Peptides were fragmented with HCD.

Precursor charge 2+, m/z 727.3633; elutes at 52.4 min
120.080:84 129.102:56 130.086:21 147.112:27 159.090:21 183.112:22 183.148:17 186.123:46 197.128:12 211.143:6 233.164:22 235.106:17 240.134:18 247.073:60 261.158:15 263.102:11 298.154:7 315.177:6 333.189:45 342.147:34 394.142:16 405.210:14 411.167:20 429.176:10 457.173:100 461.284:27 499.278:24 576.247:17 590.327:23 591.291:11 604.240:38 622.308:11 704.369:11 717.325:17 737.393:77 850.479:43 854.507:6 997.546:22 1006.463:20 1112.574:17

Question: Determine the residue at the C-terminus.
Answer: Lysine [K].

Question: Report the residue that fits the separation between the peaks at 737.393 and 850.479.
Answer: The observed gap, 113.086, agrees with the residue mass of leucine or isoleucine (L/I), 113.084.

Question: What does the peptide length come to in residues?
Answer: The peptide is 11 residues long.

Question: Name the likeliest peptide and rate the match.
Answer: (-17.03)-QVMDFLFEKWK (99%)

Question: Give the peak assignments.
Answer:
y1	147.112
y2	333.189
y3	461.284
y4	590.327
y5	737.393
y6	850.479
y7	997.546
y7^2	499.278
y8	1112.574
y9^2	622.308
b3	342.147
b4	457.173
b5	604.240
b6	717.325
y1-H2O	129.102
y1-NH3	130.086
a2	183.112
a4	429.176
a5	576.247
internal FL-CO	233.164
internal DF-CO	235.106
internal MD	247.073
internal FL	261.158
internal DF	263.102
internal MDF	394.142
internal FEK	405.210
internal FEKW	591.291
imm. F	120.080
imm. W	159.090